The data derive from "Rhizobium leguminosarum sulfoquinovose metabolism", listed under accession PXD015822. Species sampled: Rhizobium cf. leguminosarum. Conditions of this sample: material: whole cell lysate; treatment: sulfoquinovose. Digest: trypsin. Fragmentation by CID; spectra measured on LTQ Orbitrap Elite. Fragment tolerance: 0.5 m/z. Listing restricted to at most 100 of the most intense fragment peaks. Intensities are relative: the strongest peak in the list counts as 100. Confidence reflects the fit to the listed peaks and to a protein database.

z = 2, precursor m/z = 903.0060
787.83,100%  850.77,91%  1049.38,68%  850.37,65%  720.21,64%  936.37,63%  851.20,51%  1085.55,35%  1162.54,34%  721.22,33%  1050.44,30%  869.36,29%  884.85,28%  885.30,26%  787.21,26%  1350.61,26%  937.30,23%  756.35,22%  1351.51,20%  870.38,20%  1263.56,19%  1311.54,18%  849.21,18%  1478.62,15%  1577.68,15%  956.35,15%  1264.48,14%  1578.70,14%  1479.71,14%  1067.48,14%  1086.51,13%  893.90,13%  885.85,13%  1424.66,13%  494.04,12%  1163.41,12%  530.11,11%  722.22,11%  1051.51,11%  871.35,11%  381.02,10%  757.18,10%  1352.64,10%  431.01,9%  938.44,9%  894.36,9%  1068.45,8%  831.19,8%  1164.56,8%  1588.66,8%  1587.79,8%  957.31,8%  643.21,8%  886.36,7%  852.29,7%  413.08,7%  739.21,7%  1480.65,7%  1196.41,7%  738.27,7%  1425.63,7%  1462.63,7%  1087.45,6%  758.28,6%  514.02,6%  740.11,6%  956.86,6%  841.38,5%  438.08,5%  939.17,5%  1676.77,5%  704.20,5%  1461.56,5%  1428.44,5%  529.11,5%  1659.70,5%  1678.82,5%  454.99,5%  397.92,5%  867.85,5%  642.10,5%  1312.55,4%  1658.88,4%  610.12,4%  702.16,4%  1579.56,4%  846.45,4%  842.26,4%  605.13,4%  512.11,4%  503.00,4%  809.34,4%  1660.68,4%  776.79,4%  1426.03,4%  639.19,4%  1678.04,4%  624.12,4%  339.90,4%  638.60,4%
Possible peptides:
* KVVQSTLLSEPELYAK (prob. 0.99)
Modifications: none | Elemental formula: C82H137N19O26 | Mass error: -0.4 ppm | Bonds covered: 13 of 15 | Precursor neutral mass: 1803.997 Da
Fragment assignments: y3 (381.02) | y4 (494.04) | y6 (720.21) | y7 (849.21) | y8 (936.37) | y9 (1049.38) | y10 (1162.54) | y11 (1263.56) | y12 (1350.61) | y13 (1478.62) | y14 (1577.68) | y15 (1676.77) | b6 (643.21) | b7 (756.35) | b8 (869.36) | b9 (956.35) | b10 (1085.55) | b12 (1311.54) | b13 (1424.66) | b14 (1587.79) | y5-H2O (605.13) | y6-H2O (702.16) | y7-H2O (831.19) | y13-NH3 (1461.56) | y15-NH3 (1659.70) | b4-NH3 (438.08) | b7-H2O (738.27) | b7-NH3 (739.21) | b10-H2O (1067.48) | a8 (841.38) | parent-H2O 2+ (893.90) | y6 isotope (721.22) | b7 isotope (757.18) | b8 isotope (870.38) | y8 isotope (937.30) | y9 isotope (1050.44) | b10 isotope (1086.51) | y10 isotope (1163.41) | y11 isotope (1264.48) | b12 isotope (1312.55) | y12 isotope (1351.51) | b13 isotope (1425.63) | y13 isotope (1479.71) | y14 isotope (1578.70) | b14 isotope (1588.66) | y15-NH3 isotope (1660.68)